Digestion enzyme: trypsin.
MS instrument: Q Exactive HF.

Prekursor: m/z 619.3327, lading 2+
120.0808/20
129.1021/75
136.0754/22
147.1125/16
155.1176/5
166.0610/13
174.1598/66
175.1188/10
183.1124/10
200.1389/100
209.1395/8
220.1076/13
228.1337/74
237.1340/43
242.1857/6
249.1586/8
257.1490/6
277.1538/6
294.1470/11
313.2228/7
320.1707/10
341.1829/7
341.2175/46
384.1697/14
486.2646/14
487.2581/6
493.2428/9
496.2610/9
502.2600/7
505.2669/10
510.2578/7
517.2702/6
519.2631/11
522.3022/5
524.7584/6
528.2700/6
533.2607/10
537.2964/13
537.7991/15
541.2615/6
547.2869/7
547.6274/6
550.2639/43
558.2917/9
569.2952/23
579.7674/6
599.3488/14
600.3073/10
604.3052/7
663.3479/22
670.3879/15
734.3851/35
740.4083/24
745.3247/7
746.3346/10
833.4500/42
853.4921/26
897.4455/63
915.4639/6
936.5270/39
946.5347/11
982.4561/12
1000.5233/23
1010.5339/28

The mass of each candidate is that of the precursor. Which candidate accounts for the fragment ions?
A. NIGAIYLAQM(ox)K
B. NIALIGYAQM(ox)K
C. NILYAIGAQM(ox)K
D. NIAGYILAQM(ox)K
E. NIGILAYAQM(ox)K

C. The b and y ion matches total 5 for A, 5 for B, 10 for C, 6 for D and 5 for E.

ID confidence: 0.99
What each peak is: 129.1021 (y1-18); 136.0754 (immonium Y); 147.1125 (y1); 200.1389 (a2); 228.1337 (b2); 249.1586 (internal LY-28); 277.1538 (internal LY); 294.1470 (y2); 313.2228 (a3); 341.2175 (b3); 486.2646 (y5-64); 487.2581 (b4-17); 493.2428 (y4); 550.2639 (y5); 558.2917 (b5-17); 599.3488 (y6-64); 663.3479 (y6); 670.3879 (b6-18); 734.3851 (y7); 833.4500 (y8-64); 897.4455 (y8); 946.5347 (y9-64); 1010.5339 (y9)